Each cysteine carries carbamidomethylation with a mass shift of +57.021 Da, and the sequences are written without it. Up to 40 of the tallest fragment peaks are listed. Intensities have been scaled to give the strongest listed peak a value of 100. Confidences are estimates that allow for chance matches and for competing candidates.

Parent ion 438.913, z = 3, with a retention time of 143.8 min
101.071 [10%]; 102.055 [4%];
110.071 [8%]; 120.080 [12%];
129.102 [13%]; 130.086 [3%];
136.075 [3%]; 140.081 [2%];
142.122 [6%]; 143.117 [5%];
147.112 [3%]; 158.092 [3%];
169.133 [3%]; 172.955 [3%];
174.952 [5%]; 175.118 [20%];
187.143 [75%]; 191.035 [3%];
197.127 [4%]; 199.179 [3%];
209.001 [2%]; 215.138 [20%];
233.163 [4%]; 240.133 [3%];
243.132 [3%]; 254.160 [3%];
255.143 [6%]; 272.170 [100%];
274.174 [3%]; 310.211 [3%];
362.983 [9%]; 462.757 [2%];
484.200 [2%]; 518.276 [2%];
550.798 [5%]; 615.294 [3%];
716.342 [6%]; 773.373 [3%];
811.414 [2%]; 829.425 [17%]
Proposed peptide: TLLTLEEKDPR - good
Elemental formula: C57H99N15O20
Calculated monoisotopic mass: 1313.7191 Da
Matched intensity: 64%
Cleavages seen: 4 of 10
Protein: Small ribosomal subunit protein uS4 (bma-rps-9, A0A0K0J025)
Taxon: Brugia malayi
Precursor neutral mass: 1313.717 Da
Residues the ladder does not order: T1-L2, L3-L5, E6-D9
Ion assignments: imm E (102.055) | y1-NH3 (158.092) | y1 (175.118) | a2 (187.143) | b2-H2O (197.127) | b2 (215.138) | int LE (243.132) | y2-H2O (254.160) | y2-NH3 (255.143) | y2 (272.170) | b3-H2O (310.211) | y9++ (550.798) | y6 (773.373)

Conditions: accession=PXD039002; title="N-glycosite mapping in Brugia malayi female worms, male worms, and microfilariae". The biological source of the sample is Brugia malayi. Worm lysis in SDS/DTT, FASP trypsin digestion, optional Fbs1-GYR N-glycopeptide enrichment, PNGase F deglycosylation in 18O water; nanoLC C18 (Aurora 25 cm) 180 min gradient, Q Exactive, top-10 stepped-energy HCD, technical triplicates. Recorded for this sample: material: whole worms; time: adult male; treatment: PNGase F deglycosylation in 18O water; extract: total tryptic peptides (no enrichment). Digest: trypsin. For these measurements the instrument was Q Exactive.